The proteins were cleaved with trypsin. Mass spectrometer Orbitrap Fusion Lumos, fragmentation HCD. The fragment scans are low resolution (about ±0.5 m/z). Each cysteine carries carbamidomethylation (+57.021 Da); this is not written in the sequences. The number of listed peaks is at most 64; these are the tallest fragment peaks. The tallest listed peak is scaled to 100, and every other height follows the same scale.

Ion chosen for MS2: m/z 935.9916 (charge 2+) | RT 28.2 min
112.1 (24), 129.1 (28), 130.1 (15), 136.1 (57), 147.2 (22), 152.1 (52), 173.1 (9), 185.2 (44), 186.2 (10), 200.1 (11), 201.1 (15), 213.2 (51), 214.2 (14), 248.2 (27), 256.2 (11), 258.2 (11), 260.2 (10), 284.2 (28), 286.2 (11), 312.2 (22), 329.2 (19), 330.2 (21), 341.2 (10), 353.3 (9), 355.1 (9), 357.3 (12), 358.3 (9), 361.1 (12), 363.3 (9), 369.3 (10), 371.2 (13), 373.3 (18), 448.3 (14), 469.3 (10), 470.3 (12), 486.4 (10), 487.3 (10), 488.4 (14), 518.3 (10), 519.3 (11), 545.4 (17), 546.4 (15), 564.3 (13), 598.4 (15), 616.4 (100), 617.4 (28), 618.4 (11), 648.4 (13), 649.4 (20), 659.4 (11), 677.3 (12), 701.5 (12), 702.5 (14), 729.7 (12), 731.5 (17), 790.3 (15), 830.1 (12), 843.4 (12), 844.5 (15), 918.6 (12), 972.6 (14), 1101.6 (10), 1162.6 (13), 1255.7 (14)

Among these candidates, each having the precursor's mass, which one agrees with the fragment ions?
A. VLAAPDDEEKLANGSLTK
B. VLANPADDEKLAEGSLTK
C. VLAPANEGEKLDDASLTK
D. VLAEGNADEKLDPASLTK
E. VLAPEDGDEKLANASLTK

Answer: D
Matching the b and y ions to the spectrum gives 8 for A, 7 for B, 9 for C, 19 for D and 9 for E.

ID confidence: very strong, 99%
Peak annotations:
y6 616.4
b2 213.2
a2 185.2
b3 284.2
y1-H2O 129.1
y6+i 617.4
y2 248.2
y1 147.2
y7 731.5
y8 844.5
y6-H2O 598.4
y9 972.6
y4 448.3
b12 1255.7
y3 361.1
y16^2 830.1
b5 470.3
y13^2 701.5
y5 519.3
a3 256.2
y10 1101.6